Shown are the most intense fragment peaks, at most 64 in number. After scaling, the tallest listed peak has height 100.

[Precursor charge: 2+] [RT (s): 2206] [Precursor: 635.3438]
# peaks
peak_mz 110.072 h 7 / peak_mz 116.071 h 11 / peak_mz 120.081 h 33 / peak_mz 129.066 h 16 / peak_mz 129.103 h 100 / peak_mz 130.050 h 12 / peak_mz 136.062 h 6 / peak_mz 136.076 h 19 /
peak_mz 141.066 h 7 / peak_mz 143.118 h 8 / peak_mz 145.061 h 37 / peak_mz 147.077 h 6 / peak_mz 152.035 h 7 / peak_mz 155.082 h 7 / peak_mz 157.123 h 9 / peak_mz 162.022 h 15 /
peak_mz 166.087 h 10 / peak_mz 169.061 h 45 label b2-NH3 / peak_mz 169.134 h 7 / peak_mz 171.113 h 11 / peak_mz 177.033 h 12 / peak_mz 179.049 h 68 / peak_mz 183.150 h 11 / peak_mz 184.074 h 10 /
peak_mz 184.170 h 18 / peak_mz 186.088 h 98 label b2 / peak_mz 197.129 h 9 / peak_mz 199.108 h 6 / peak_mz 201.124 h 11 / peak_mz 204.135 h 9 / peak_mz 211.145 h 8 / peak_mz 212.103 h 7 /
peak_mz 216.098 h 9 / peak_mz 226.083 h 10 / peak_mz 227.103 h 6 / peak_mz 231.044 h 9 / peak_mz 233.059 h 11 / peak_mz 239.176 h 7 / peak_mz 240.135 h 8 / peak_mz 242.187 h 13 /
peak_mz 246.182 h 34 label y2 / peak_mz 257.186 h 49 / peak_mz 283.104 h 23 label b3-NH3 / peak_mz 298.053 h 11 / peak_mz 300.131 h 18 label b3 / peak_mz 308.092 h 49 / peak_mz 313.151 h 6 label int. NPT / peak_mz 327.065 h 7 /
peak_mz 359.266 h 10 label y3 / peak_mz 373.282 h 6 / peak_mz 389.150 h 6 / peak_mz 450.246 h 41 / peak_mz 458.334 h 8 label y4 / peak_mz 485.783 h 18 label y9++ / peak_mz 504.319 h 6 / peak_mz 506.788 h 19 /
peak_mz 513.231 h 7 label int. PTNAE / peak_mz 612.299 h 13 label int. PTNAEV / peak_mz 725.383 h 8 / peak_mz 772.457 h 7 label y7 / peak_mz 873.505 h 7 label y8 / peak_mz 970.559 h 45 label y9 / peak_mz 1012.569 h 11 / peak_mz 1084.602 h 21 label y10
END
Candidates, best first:
#1 GQNPTNAEVLKV (prob. 0.99)
Chemical formula: C54H92N16O19; Intensity explained: 31%; Observed mass: 1268.673 Da

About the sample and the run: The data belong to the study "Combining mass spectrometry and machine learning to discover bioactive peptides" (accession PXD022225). The origin of the sample is Mus musculus. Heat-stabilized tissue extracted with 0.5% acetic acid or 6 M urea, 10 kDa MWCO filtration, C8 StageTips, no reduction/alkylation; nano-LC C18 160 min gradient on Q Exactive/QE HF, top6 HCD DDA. Digestion enzyme: none used. The technique used to fragment the peptides was HCD.